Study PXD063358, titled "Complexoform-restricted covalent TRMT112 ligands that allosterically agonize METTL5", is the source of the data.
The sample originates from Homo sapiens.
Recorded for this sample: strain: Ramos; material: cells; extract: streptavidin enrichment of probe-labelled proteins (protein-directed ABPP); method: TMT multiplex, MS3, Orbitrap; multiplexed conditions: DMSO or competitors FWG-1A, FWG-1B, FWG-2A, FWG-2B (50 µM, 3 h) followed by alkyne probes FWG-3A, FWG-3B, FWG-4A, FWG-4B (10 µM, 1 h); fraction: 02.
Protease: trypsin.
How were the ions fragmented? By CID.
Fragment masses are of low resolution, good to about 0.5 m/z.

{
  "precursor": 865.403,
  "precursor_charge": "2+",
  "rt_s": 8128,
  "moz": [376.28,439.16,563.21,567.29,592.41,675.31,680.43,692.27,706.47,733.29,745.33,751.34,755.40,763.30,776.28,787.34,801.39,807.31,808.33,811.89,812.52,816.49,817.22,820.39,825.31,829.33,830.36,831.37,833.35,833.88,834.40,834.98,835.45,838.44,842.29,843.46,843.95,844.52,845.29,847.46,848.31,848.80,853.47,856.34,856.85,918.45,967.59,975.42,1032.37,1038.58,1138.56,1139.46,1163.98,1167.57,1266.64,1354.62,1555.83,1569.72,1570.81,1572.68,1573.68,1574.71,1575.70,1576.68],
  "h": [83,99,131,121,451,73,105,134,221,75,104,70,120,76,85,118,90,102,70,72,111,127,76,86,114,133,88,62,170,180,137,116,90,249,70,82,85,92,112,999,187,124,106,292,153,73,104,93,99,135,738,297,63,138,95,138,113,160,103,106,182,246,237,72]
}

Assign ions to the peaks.
y4+ (563.21) | y5+ (692.27) | y7+ (918.45) | y8+ (975.42) | y9+ (1138.56) | y11+ (1354.62) | b1+ (376.28) | b3+ (592.41) | b4+ (755.40) | b5+ (812.52) | b7+ (1038.58) | b8+ (1167.57) | b9+ (1266.64) | b11+ (1555.83) | y5-NH3+ (675.31) | prec-H2O++ (856.34) | y9+ M+1 (1139.46)

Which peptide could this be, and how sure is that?
- [+304.2071]-ATDYGPEEVC[+57.0215]ER, 99%

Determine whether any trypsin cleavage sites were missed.
None were missed.

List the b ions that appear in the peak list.
b1, b3, b4, b5, b7, b8, b9 and b11.

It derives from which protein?
TSC22 domain family protein 2 (TSC22D2, O75157), residues 54 to 65.

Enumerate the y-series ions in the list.
y4, y5, y7, y8, y9 and y11.